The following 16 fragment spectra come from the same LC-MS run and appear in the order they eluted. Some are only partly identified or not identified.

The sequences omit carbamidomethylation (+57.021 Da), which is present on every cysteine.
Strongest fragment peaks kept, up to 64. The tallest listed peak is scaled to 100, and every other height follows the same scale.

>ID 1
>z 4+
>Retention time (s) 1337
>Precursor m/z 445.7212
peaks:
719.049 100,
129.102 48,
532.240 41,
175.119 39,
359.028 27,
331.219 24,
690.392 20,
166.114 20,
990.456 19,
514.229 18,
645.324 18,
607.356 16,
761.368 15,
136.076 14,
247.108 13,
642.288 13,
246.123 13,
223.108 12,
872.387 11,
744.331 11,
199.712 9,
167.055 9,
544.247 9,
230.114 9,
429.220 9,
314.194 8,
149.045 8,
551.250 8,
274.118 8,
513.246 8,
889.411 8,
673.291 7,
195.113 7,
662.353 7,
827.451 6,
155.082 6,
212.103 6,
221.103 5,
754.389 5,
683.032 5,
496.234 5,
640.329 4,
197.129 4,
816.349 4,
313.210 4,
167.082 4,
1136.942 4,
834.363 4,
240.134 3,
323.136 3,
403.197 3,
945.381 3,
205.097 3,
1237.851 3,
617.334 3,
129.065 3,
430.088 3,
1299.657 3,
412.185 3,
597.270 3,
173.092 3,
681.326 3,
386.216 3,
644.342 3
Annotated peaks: imm(Y) at 136.076, y2 2+ at 166.114, y1 at 175.119, b2-H2O at 274.118, y2-H2O at 313.210, y2-NH3 at 314.194, y2 at 331.219, b3-NH3 at 403.197, y3-NH3 at 429.220, b4-NH3 at 532.240, y4-NH3 at 544.247, y9-NH3 2+ at 551.250, b5-H2O at 644.342, b5-NH3 at 645.324, b5 at 662.353, y5-NH3 at 673.291, y6-NH3 at 744.331, y7-NH3 at 872.387, y7 at 889.411, y8 at 990.456
Best hit: QYKELQTQAEDDRR (fairly high, 90%)
Formula: C73H118N24O28; Explained intensity: 38%; Measured neutral mass: 1778.856 Da

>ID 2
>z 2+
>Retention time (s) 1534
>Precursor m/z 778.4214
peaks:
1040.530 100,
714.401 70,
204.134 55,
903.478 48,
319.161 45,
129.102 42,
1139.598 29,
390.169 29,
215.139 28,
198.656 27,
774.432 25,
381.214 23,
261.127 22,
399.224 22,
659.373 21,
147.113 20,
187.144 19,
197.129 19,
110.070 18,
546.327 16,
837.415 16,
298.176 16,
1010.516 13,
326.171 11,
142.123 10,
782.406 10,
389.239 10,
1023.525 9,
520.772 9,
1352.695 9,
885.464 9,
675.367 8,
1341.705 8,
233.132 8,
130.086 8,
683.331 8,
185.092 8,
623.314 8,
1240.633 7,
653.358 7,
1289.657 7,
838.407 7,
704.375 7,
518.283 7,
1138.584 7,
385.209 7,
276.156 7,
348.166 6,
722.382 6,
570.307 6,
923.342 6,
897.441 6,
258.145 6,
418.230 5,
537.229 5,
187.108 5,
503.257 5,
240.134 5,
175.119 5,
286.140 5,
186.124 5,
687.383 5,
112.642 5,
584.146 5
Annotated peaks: imm(H) at 110.070, y1-H2O at 129.102, y1-NH3 at 130.086, y1 at 147.113, y2-H2O at 186.124, y2-NH3 at 187.108, a2 at 187.144, b2-H2O at 197.129, y2 at 204.134, b2 at 215.139, int(EK-H2O) at 240.134, int(EK) at 258.145, b3-H2O at 298.176, y3 at 319.161, b4-H2O at 399.224, y4 at 418.230, y9 2+ at 520.772, y5 at 546.327, y10 2+ at 570.307, b6 at 653.358, y6 at 675.367, y7 at 774.432, b7 at 782.406, y8-H2O at 885.464, y8 at 903.478, b9 at 1010.516, y9 at 1040.530, y10 at 1139.598, y12 at 1341.705, b12 at 1352.695
Best hit: ITTTVHEVEKVDGK (high, 99%)
Formula: C67H114N18O24; Explained intensity: 61%; Measured neutral mass: 1554.828 Da

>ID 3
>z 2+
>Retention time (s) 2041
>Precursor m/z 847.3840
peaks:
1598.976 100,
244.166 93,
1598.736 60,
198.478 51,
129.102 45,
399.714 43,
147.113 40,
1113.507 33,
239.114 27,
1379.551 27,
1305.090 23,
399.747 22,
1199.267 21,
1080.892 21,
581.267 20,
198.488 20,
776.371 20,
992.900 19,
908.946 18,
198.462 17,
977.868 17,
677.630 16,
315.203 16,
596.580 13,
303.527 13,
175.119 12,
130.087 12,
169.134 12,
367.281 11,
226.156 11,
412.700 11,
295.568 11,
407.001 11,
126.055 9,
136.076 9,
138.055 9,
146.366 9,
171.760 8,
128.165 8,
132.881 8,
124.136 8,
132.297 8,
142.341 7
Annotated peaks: y1-H2O at 129.102, y1-NH3 at 130.087, imm(Y) at 136.076, y1 at 147.113, y2-H2O at 226.156, b2 at 239.114, y2 at 244.166, y3 at 315.203, b5 at 581.267, y10 at 1113.507
Best hit: HTDQVMYSCGSLAPK (fairly high, 90%)
Formula: C71H112N20O24S2; Explained intensity: 32%; Measured neutral mass: 1692.753 Da

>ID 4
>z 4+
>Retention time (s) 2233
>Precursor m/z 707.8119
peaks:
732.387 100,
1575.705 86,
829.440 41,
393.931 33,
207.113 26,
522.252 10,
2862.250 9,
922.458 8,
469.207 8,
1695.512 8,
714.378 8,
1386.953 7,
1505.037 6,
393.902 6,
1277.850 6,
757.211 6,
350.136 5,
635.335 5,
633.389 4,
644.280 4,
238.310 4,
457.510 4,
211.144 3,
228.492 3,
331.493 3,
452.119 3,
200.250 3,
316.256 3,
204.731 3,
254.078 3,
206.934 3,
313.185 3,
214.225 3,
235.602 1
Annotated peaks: a2 at 207.113, int(PL) at 211.144, b3 at 350.136, y5 at 522.252, y6 at 635.335, y7-H2O at 714.378, y7 at 732.387, y8 at 829.440
Best hit: SFDSDKSHTEHDFSSEYPPLSSNSK (low, 60%); alternatively none of these (low, 40%)
Measured neutral mass: 2827.218 Da

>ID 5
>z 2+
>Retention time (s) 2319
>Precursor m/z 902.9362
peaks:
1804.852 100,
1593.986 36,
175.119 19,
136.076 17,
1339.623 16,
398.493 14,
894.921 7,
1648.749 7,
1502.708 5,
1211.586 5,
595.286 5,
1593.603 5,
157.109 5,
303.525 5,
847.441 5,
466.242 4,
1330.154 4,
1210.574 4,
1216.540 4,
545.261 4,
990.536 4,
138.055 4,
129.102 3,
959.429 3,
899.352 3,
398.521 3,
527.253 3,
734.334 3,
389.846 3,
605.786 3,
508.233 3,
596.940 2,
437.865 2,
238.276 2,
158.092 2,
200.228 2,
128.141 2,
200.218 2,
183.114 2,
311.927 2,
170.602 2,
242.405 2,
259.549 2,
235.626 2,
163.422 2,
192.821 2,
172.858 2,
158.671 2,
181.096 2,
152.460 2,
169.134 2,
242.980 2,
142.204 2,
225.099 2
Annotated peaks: imm(Y) at 136.076, y1-H2O at 157.109, y1-NH3 at 158.092, y1 at 175.119, y3 at 466.242, y4 at 595.286, b11 2+ at 605.786, b8 at 847.441, b11 at 1210.574, b11 M+1 at 1211.586, b12 at 1339.623, b13 at 1502.708, y14 at 1648.749, p at 1804.852
Best hit: RTVFTGANYAEEYQR (fairly high, 90%)
Formula: C79H117N23O26; Explained intensity: 56%; Measured neutral mass: 1803.858 Da

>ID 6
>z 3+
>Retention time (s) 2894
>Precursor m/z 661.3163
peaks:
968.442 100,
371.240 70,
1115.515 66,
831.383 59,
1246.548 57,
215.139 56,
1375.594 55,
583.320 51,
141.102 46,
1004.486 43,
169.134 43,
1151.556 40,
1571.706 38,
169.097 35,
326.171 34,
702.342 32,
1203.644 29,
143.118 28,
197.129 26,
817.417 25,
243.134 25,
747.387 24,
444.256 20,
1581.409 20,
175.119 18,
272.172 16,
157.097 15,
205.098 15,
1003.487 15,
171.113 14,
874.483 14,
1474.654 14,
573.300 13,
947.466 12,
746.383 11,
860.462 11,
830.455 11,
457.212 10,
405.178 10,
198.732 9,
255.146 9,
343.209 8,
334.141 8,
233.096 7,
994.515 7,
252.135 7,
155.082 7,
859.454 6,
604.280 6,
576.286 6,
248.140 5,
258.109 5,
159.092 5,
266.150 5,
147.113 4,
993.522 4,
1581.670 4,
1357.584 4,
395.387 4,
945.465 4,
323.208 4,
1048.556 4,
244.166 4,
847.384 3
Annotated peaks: int(PA-CO) at 141.102, int(PA) at 169.097, int(PV-CO) at 169.134, y1 at 175.119, int(PV) at 197.129, a2 at 215.139, b2 at 243.134, y2-NH3 at 255.146, int(PAP) at 266.150, y2 at 272.172, int(PVE) at 326.171, y3 at 343.209, y4 at 444.256, int(PVEM) at 457.212, y5 at 573.300, b10 2+ at 576.286, int(PVEMF) at 604.280, y6 at 702.342, y7 at 831.383, y8 at 968.442, y9 at 1115.515, b10 at 1151.556, y10 at 1246.548, y11-H2O at 1357.584, y11 at 1375.594, y12 at 1474.654, y13 at 1571.706
Best hit: IEPAPVEMFHEEETAPR (high, 99%)
Formula: C87H132N22O29S; Explained intensity: 62%; Measured neutral mass: 1980.927 Da

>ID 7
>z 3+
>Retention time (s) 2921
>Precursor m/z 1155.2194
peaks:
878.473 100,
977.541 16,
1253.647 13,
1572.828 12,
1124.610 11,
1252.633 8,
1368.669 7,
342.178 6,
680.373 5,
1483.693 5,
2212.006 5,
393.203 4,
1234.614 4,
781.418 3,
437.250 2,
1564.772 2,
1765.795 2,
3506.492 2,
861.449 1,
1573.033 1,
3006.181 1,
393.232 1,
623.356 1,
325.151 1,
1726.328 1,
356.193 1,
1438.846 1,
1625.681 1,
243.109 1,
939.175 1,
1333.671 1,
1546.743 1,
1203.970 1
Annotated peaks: int(QN) at 243.109, b3-NH3 at 325.151, b3 at 342.178, int(QNL) at 356.193, y3 at 437.250, y5 at 623.356, y6 at 680.373, y7 at 781.418, y8-NH3 at 861.449, y8 at 878.473, y9 at 977.541, y10 at 1124.610, b12-H2O at 1234.614, b12 at 1252.633, y11 at 1253.647, y12 at 1368.669, y13 at 1483.693, b15-H2O at 1546.743, b15 at 1564.772, y20 at 2212.006
Best hit: VQNLTGSVSHTQPTNSNNTDDEFVPTGSVYVR (fairly high, 90%)
Formula: C146H227N43O55; Explained intensity: 87%; Measured neutral mass: 3462.636 Da

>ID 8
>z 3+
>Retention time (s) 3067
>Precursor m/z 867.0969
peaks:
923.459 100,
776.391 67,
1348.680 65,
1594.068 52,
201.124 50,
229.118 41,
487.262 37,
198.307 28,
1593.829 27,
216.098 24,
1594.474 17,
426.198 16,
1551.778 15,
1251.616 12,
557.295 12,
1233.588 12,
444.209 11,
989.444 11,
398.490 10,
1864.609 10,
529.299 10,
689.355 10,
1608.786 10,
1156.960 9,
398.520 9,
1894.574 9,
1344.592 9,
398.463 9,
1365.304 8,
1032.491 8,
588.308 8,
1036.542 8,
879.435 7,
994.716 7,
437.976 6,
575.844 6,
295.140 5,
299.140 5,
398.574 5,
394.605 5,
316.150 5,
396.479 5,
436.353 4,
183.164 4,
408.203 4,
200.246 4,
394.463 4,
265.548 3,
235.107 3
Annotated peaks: a2 at 201.124, int(SQ) at 216.098, b2 at 229.118, int(FS) at 235.107, b3 at 316.150, b4-H2O at 426.198, b4 at 444.209, y5 at 487.262, a5 at 529.299, b5 at 557.295, y6 at 588.308, y7 at 689.355, y8 at 776.391, y9 at 923.459, y10 at 1036.542, b12-H2O at 1233.588, y14 at 1348.680
Best hit: DLSQIPSNHGTTPGGTLFSTTPGGTR (fairly high, 90%)
Formula: C110H175N33O40; Explained intensity: 59%; Measured neutral mass: 2598.269 Da

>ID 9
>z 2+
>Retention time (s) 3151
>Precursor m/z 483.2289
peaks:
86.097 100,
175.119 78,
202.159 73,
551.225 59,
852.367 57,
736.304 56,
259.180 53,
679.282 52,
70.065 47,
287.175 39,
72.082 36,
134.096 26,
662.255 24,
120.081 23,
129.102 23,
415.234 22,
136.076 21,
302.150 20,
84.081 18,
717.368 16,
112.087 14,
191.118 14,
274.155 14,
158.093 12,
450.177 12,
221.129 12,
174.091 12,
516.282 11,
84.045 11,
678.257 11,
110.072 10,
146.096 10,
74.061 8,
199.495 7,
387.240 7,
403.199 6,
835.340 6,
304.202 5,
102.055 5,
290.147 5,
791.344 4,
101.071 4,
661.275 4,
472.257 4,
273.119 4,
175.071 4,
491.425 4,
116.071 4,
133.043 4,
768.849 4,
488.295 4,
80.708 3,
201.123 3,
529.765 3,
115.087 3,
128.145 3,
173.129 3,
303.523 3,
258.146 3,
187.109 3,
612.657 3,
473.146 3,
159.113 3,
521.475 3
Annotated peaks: imm(T) at 74.061, imm(Q-NH3) at 84.045, imm(K-NH3) at 84.081, imm(Q) at 101.071, imm(R-NH3) at 112.087, imm(C(cam)) at 133.043, y1-NH3 at 158.093, y1 at 175.119, y2-NH3 at 273.119, y2 at 290.147, b4 at 415.234, y3 at 450.177, b5 at 516.282, y4 at 551.225, b7 at 791.344
Best hit: KQTGTCDR (low, 50%); alternatively KQTGTDCR (very low, 15%); alternatively none of these (very low, 35%)
Measured neutral mass: 964.443 Da

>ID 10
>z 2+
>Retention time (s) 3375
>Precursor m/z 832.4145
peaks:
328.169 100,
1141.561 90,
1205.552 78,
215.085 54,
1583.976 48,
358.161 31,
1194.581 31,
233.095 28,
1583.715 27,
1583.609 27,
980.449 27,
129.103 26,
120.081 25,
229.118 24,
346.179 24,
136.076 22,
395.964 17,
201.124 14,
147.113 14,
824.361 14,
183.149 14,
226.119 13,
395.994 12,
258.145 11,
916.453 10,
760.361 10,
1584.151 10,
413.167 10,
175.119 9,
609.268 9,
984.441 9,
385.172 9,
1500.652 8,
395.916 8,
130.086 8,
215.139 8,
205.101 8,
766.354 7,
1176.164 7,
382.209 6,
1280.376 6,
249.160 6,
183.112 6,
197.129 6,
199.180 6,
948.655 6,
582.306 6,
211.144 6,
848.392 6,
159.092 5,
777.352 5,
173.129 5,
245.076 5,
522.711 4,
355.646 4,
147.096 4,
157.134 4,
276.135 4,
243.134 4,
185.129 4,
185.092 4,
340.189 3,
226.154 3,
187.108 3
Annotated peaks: y1-H2O at 129.103, y1-NH3 at 130.086, y1 at 147.113, imm(W) at 159.092, a2 at 205.101, b2-H2O at 215.085, b2 at 233.095, y2-H2O at 258.145, b3-H2O at 328.169, b3 at 346.179, int(PQGV) at 382.209, y4 at 609.268, y6-CH4SO at 760.361, y6 at 824.361, y8-CH4SO at 916.453, y8 at 980.449, y10-CH4SO at 1141.561, y10 at 1205.552
Best hit: MTIIPQGVSQWM(+15.99)EK (high, 99%)
Formula: C73H118N18O22S2; Explained intensity: 51%; Measured neutral mass: 1662.814 Da

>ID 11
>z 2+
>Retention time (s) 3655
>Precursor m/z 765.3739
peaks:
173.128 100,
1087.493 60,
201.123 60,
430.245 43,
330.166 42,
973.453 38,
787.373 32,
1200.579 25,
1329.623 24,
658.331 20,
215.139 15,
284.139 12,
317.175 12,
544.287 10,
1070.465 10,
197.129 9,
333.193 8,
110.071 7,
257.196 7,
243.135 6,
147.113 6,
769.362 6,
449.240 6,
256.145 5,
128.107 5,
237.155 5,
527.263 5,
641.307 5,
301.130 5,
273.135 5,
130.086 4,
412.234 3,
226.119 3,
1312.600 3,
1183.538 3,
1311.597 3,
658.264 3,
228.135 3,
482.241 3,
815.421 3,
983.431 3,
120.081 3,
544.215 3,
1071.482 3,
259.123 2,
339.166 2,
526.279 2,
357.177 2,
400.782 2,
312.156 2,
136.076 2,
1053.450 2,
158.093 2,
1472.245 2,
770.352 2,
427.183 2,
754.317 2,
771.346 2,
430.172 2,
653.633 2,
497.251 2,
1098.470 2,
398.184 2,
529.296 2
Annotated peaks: y1-NH3 at 130.086, y1 at 147.113, a2 at 173.128, b2 at 201.123, int(IE-CO) at 215.139, int(IN) at 228.135, int(IE) at 243.135, int(PW-CO) at 256.145, int(NW-CO) at 273.135, int(PW) at 284.139, int(NW) at 301.130, b3-H2O at 312.156, b3 at 330.166, y2 at 333.193, int(EIN-H2O) at 339.166, int(EIN) at 357.177, int(NPW) at 398.184, y3-H2O at 412.234, int(NWE) at 430.172, y3 at 430.245, y4-H2O at 526.279, y4-NH3 at 527.263, int(NWEN) at 544.215, y4 at 544.287, y5-NH3 at 641.307, y5 at 658.331, y6-H2O at 769.362, y6-NH3 at 770.352, y6 at 787.373, y7 at 973.453, y8-NH3 at 1070.465, y8 at 1087.493, y9 at 1200.579, y10-NH3 at 1312.600, y10 at 1329.623
Best hit: SIEINWENNPWK (high, 99%)
Formula: C70H100N18O21; Explained intensity: 85%; Measured neutral mass: 1528.733 Da

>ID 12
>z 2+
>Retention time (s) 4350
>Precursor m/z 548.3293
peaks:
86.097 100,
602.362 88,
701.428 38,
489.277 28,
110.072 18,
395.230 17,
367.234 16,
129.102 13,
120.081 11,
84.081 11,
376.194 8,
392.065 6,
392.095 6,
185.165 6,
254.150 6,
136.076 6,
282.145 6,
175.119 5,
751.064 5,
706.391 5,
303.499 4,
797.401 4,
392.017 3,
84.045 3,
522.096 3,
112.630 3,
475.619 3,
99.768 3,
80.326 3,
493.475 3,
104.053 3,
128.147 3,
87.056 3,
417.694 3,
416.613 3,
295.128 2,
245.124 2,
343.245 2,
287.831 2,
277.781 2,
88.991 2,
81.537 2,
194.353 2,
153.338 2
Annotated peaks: a1 at 84.045, imm(L/I) at 86.097, imm(N) at 87.056, y1 at 175.119, y2-NH3 at 245.124, a3 at 254.150, b3 at 282.145, a4 at 367.234, y3 at 376.194, b4 at 395.230, y4 at 489.277, y5 at 602.362, y6 at 701.428
Best hit: (-17.03)-QAVLVLINSR (high, 99%)
Formula: C49H86N14O14; Explained intensity: 69%; Measured neutral mass: 1094.644 Da

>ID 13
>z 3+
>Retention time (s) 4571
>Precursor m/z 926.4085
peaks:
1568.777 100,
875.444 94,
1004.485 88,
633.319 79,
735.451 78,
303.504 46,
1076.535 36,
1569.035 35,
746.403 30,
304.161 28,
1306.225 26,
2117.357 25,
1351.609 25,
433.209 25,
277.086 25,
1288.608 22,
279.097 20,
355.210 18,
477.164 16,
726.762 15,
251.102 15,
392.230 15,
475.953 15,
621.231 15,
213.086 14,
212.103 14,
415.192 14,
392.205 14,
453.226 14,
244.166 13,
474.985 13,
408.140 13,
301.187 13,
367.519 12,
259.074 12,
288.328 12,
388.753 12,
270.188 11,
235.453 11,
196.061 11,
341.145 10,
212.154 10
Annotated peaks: a2 at 251.102, b2 at 279.097, y2 at 304.161, b3 at 408.140, y3-H2O at 415.192, int(EM(+15.99)AE) at 477.164, y5 at 633.319, y6 at 746.403, y7 at 875.444, y8 at 1004.485, y11 at 1351.609
Best hit: YDEMVDAM(+15.99)KEVVEM(+15.99)AEELTVEER (low, 45%); alternatively YDEM(+15.99)VDAMKEVVEM(+15.99)AEELTVEER (low, 45%)
Measured neutral mass: 2776.204 Da

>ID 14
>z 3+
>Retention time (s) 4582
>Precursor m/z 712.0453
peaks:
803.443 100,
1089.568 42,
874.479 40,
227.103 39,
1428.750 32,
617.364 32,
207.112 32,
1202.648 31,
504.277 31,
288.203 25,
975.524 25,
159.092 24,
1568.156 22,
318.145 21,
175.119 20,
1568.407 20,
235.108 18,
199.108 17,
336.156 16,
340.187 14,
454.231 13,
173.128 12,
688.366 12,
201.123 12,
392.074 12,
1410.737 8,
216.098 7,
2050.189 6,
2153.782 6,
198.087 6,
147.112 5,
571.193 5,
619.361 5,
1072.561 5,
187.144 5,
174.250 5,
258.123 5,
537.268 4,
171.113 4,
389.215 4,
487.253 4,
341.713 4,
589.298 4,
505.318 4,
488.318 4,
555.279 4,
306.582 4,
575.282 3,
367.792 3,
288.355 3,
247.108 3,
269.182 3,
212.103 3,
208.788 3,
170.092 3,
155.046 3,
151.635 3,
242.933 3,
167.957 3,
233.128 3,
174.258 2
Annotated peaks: imm(W) at 159.092, int(GI) at 171.113, int(TV-CO) at 173.128, y1 at 175.119, int(NT-H2O) at 198.087, int(PE-CO) at 199.108, int(TV) at 201.123, a2 at 207.112, int(NT) at 216.098, int(PE) at 227.103, b2 at 235.108, int(AW) at 258.123, y2 at 288.203, b3-H2O at 318.145, b3 at 336.156, int(IPE) at 340.187, int(PEIN) at 454.231, y4-NH3 at 487.253, y4 at 504.277, int(PEINT) at 555.279, b6-H2O at 575.282, y5 at 617.364, b7-H2O at 688.366, y7 at 874.479, y8 at 975.524, y9 at 1089.568, y10 at 1202.648, y12-H2O at 1410.737, y12 at 1428.750
Best hit: AYTVTGIPEINTAWLSEIR (high, 99%)
Formula: C97H152N24O30; Explained intensity: 68%; Measured neutral mass: 2133.114 Da

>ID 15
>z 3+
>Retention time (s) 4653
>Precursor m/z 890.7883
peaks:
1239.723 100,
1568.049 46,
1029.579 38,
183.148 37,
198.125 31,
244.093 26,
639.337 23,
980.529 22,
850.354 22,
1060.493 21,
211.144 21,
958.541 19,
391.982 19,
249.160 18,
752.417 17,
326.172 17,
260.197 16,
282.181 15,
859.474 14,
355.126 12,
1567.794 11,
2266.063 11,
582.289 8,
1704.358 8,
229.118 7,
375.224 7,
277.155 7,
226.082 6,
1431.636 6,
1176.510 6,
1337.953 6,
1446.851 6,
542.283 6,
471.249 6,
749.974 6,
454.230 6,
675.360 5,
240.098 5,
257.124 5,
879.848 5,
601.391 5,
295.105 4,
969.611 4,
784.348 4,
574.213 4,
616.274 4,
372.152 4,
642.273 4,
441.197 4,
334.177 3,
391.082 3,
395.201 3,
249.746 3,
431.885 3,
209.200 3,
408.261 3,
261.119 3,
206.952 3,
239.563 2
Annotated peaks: a2 at 249.160, y2 at 260.197, b2 at 277.155, int(PLA) at 282.181, int(DPI) at 326.172, b3 at 334.177, int(DQQ) at 372.152, y3 at 375.224, int(DPID) at 441.197, int(PIDQ) at 454.230, int(PIDQQ) at 582.289, y5 at 601.391, b6-H2O at 616.274, int(PLAVEE) at 639.337, b8 at 850.354, y7 at 859.474, y8 at 958.541, y9 at 1029.579, b10 at 1060.493, y11 at 1239.723, b13 at 1431.636
Best hit: YLGENGTDPIDQQPLAVEELIDIK (fairly high, 90%)
Formula: C118H188N28O42; Explained intensity: 49%; Measured neutral mass: 2669.343 Da

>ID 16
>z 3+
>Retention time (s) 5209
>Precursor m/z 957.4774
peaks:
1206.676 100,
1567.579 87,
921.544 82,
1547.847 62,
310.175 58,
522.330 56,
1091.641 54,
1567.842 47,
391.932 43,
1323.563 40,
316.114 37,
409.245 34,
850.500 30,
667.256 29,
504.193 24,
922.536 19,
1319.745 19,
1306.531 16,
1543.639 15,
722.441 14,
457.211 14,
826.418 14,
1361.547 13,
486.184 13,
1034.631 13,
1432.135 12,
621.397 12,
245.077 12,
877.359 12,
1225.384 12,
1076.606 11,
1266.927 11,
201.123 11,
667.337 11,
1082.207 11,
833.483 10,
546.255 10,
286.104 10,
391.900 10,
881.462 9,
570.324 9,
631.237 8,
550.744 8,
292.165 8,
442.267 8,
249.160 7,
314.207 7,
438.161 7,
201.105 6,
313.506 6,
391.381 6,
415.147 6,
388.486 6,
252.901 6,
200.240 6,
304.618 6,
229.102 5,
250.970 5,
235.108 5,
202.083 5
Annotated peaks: int(PM-CO) at 201.105, int(LS) at 201.123, int(SN) at 202.083, int(PM) at 229.102, int(AY) at 235.108, int(DE) at 245.077, b3-H2O at 286.104, y2-H2O at 292.165, y2 at 310.175, int(TVL) at 314.207, int(DEA) at 316.114, y3 at 409.245, b4-H2O at 415.147, int(QTVL) at 442.267, int(PMID) at 457.211, b5-H2O at 486.184, b5 at 504.193, y4 at 522.330, y5 at 621.397, b6 at 667.256, y6 at 722.441, y7-NH3 at 833.483, y7 at 850.500, b8-H2O at 877.359, y8 at 921.544, y9 at 1034.631, y10 at 1091.641, y11 at 1206.676, b12-NH3 at 1306.531, y12 at 1319.745, b12 at 1323.563, y14 at 1547.847
Best hit: STDEAYIDLSNNPMIDGLAQTVLVYK (high, 99%)
Formula: C126H200N30O44S; Explained intensity: 66%; Measured neutral mass: 2869.410 Da

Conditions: The sample originates from Schistosoma mansoni. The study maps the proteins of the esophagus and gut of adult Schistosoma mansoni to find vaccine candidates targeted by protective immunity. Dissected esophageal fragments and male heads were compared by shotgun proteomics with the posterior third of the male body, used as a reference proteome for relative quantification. Sample details: material: esophageal fragment; time: adult, 45 days after mouse infection. The proteins were cleaved with trypsin.